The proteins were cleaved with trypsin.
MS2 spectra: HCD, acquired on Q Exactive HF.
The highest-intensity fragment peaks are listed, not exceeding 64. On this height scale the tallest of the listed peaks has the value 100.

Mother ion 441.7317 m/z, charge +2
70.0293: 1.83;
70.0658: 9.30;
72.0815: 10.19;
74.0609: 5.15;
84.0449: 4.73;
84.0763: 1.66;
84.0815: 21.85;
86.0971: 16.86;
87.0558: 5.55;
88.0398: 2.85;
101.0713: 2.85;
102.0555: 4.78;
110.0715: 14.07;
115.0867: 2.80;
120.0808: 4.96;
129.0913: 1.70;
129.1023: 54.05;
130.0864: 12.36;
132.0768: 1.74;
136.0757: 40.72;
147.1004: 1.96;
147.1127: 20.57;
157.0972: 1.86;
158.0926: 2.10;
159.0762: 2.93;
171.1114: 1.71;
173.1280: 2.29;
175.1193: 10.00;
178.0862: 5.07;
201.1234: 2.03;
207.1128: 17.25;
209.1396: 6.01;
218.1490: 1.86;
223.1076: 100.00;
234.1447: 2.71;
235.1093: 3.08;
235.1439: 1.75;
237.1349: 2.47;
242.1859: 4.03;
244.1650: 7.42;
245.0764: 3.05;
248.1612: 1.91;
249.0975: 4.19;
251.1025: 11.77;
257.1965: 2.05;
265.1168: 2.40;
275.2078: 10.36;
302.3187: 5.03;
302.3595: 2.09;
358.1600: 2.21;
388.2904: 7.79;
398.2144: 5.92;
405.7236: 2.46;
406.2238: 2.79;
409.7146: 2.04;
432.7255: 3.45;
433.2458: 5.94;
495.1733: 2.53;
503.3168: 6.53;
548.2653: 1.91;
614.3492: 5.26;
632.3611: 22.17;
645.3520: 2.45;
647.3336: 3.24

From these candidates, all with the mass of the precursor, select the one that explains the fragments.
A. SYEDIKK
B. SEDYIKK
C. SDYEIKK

Best fit: A

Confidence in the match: 99%
Fragment ions: 84.0449: imm. E-H2O; 84.0815: imm. K-NH3; 86.0971: imm. L/I; 88.0398: imm. D; 102.0555: imm. E; 129.1023: y(1)-H2O; 130.0864: y(1)-NH3; 136.0757: imm. Y; 147.1127: y(1); 223.1076: a(2); 242.1859: int(IK); 245.0764: int(ED); 251.1025: b(2); 257.1965: y(2)-H2O; 275.2078: y(2); 358.1600: int(EDI); 388.2904: y(3); 398.2144: y(6)++; 432.7255: precursor-H2O++; 495.1733: b(4); 503.3168: y(4); 614.3492: y(5)-H2O; 632.3611: y(5)